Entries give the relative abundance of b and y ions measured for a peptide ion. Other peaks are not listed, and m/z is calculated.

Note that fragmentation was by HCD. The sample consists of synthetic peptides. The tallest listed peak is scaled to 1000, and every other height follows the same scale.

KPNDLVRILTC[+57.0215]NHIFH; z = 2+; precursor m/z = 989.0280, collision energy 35
156.077 = 863 "y1"; 226.155 = 42 "b2"; 303.145 = 610 "y2"
416.229 = 137 "y3"; 455.225 = 63 "b4"; 553.288 = 53 "y4"
655.866 = 42 "b11(2+)"; 667.377 = 42 "b6"; 712.888 = 211 "b12(2+)"
761.919 = 32 "y12(2+)"; 781.417 = 1000 "b13(2+)"; 823.478 = 63 "b7"
837.959 = 516 "b14(2+)"; 911.493 = 358 "b15(2+)"; 924.981 = 84 "y15(2+)"
928.409 = 42 "y7"; 1049.647 = 53 "b9"; 1424.768 = 105 "b12"

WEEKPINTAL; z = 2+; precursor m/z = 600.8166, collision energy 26
132.102 = 417 "y1"; 203.139 = 561 "y2"; 304.187 = 143 "y3"
316.129 = 769 "b2"; 418.230 = 66 "y4"; 445.172 = 264 "b3"
449.227 = 121 "b7(2+)"; 499.751 = 901 "b8(2+)"; 535.269 = 648 "b9(2+)"
573.267 = 132 "b4"; 628.366 = 297 "y6"; 756.461 = 242 "y7"
783.404 = 330 "b6"; 885.504 = 1000 "y8"; 897.446 = 417 "b7"
998.494 = 604 "b8"; 1014.547 = 494 "y9"; 1069.531 = 352 "b9"

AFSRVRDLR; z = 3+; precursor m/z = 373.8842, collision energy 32
175.119 = 190 "y1"; 202.119 = 10 "y3(2+)"; 219.113 = 40 "b2"
288.203 = 1000 "y2"; 329.703 = 40 "y5(2+)"; 359.211 = 70 "b6(2+)"
403.230 = 50 "y3"; 416.725 = 290 "b7(2+)"; 451.270 = 50 "y7(2+)"
462.246 = 10 "b4"; 473.267 = 10 "b8(2+)"; 524.804 = 40 "y8(2+)"

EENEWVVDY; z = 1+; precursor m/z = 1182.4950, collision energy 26
259.092 = 40 "b2"; 297.108 = 30 "y2"; 373.135 = 150 "b3"
396.177 = 50 "y3"; 495.245 = 30 "y4"; 502.178 = 430 "b4"
681.324 = 130 "y5"; 688.257 = 720 "b5"; 787.326 = 1000 "b6"
886.394 = 330 "b7"; 1001.421 = 80 "b8"

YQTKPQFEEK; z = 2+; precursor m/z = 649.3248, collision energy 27
147.113 = 170 "y1"; 276.155 = 280 "y2"; 292.129 = 660 "b2"
393.177 = 230 "b3"; 503.764 = 150 "y8(2+)"; 552.266 = 60 "y4"
567.793 = 140 "y9(2+)"; 777.378 = 1000 "y6"; 905.473 = 210 "y7"
1006.520 = 870 "y8"; 1022.494 = 120 "b8"; 1151.537 = 110 "b9"

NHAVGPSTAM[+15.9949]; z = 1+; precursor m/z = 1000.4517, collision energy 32
252.109 = 700 "b2"; 323.146 = 1000 "b3"; 422.215 = 680 "b4"
479.236 = 360 "b5"; 522.223 = 400 "y5"; 579.244 = 620 "y6"
678.313 = 200 "y7"; 749.350 = 150 "y8"

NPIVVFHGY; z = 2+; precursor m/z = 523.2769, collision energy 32
182.081 = 320 "y1"; 212.103 = 200 "b2"; 239.103 = 160 "y2"
325.187 = 530 "b3"; 376.162 = 950 "y3"; 404.229 = 10 "b7(2+)"
424.255 = 90 "b4"; 432.740 = 20 "b8(2+)"; 466.255 = 390 "y8(2+)"
523.230 = 740 "y4"; 622.298 = 890 "y5"; 670.392 = 20 "b6"
721.367 = 1000 "y6"; 834.451 = 290 "y7"; 931.504 = 30 "y8"

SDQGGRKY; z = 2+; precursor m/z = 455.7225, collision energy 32
182.081 = 90 "y1"; 203.066 = 280 "b2"; 290.664 = 30 "y5(2+)"
310.176 = 30 "y2"; 331.125 = 30 "b3"; 354.693 = 160 "y6(2+)"
365.186 = 30 "b7(2+)"; 412.206 = 160 "y7(2+)"; 466.277 = 20 "y3"
523.299 = 110 "y4"; 580.320 = 1000 "y5"; 601.269 = 20 "b6"
708.379 = 420 "y6"; 729.364 = 40 "b7"; 823.406 = 50 "y7"

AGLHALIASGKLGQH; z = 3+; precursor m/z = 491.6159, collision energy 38
129.066 = 40 "b2"; 156.077 = 1000 "y1"; 242.150 = 10 "b3"
282.169 = 10 "b6(2+)"; 284.135 = 30 "y2"; 291.672 = 30 "y5(2+)"
320.182 = 40 "y6(2+)"; 341.157 = 270 "y3"; 363.698 = 90 "y7(2+)"
379.209 = 200 "b4"; 399.217 = 50 "y8(2+)"; 450.246 = 360 "b5"
454.241 = 280 "y4"; 455.759 = 30 "y9(2+)"; 547.819 = 20 "y11(2+)"
563.330 = 450 "b6"; 582.336 = 40 "y5"; 616.349 = 20 "y12(2+)"
639.357 = 110 "y6"; 676.414 = 160 "b7"; 726.389 = 150 "y7"
747.451 = 50 "b8"; 797.426 = 120 "y8"; 891.505 = 10 "b10"
910.510 = 30 "y9"; 1023.595 = 20 "y10"

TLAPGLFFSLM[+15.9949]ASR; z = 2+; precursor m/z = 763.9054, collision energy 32
175.119 = 60 "y1"; 215.139 = 950 "b2"; 262.151 = 60 "y2"
286.176 = 190 "b3"; 333.188 = 80 "y3"; 440.250 = 20 "b5"
480.223 = 100 "y4"; 487.742 = 20 "y8(2+)"; 544.284 = 10 "y9(2+)"
553.334 = 30 "b6"; 593.308 = 130 "y5"; 621.321 = 1000 "y11(2+)"
656.840 = 180 "y12(2+)"; 680.340 = 500 "y6"; 827.408 = 730 "y7"
974.476 = 730 "y8"; 1087.560 = 140 "y9"; 1144.582 = 300 "y10"
1241.635 = 490 "y11"; 1312.672 = 100 "y12"

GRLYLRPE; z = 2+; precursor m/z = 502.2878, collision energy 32
214.130 = 240 "b2"; 245.113 = 1000 "y2"; 302.184 = 20 "b5(2+)"
327.214 = 50 "b3"; 380.235 = 790 "b6(2+)"; 395.727 = 20 "y6(2+)"
401.214 = 170 "y3"; 428.761 = 80 "b7(2+)"; 473.777 = 60 "y7(2+)"
490.277 = 230 "b4"; 514.298 = 380 "y4"; 603.361 = 220 "b5"
677.362 = 670 "y5"; 759.462 = 40 "b6"; 790.446 = 850 "y6"

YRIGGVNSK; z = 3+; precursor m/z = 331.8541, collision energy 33
147.113 = 650 "y1"; 234.145 = 800 "y2"; 320.172 = 638 "b2"
348.188 = 538 "y3"; 415.746 = 88 "y8(2+)"; 433.256 = 50 "b3"
447.256 = 88 "y4"; 490.277 = 100 "b4"; 504.278 = 88 "y5"
547.299 = 1000 "b5"; 561.299 = 137 "y6"; 646.367 = 50 "b6"

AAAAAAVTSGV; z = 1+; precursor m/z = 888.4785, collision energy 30
143.081 = 30 "b2"; 175.108 = 20 "y2"; 214.119 = 200 "b3"
262.140 = 40 "y3"; 285.156 = 360 "b4"; 356.193 = 770 "b5"
363.187 = 90 "y4"; 427.230 = 1000 "b6"; 462.256 = 20 "y5"
526.298 = 280 "b7"; 533.293 = 40 "y6"; 627.346 = 100 "b8"
714.378 = 30 "b9"